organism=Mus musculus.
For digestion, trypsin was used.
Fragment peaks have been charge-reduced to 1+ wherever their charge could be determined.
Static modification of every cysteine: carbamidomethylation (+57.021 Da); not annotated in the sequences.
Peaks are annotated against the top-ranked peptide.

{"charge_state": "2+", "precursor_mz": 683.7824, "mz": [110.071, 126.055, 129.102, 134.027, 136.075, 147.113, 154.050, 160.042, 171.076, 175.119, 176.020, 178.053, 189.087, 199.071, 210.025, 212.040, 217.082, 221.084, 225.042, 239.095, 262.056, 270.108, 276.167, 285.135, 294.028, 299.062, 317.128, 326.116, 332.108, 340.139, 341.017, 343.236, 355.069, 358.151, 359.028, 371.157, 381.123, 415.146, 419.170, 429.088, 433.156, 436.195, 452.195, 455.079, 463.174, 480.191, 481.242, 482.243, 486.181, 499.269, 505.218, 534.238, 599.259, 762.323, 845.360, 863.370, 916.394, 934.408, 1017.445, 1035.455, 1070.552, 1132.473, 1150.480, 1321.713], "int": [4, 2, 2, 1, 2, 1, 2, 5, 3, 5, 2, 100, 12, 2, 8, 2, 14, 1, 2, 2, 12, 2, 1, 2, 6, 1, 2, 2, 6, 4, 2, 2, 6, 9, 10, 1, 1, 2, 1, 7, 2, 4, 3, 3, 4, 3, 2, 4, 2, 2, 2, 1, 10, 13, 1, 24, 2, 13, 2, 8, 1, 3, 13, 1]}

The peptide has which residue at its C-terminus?
Arginine, written R.

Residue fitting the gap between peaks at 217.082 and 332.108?
Delta = 115.026; match: aspartate (D) (residue mass 115.027).

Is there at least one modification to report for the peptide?
None to report.

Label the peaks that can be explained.
136.075	immonium Y
175.119	y1
189.087	a2
199.071	b2-H2O
217.082	b2
276.167	y2
332.108	b3
415.146	b4-H2O
419.170	y3-NH3
433.156	b4
436.195	y3
486.181	b5-H2O
599.259	y4
762.323	y5
845.360	y6-H2O
863.370	y6
916.394	y7-H2O
934.408	y7
1017.445	y8-H2O
1035.455	y8
1132.473	y9-H2O
1150.480	y9

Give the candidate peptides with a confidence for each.
#1 SEDTATYYCTR | 0.99

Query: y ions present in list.
y1, y2, y3, y4, y5, y6, y7, y8 and y9.

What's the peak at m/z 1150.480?
Peak at m/z 1150.480, assigned y9: the last 9 residues (DTATYYCTR), charge 1+.

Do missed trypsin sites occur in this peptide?
Zero missed sites.

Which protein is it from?
IgA heavy chain variable region (K7TH90), residues 80 to 90.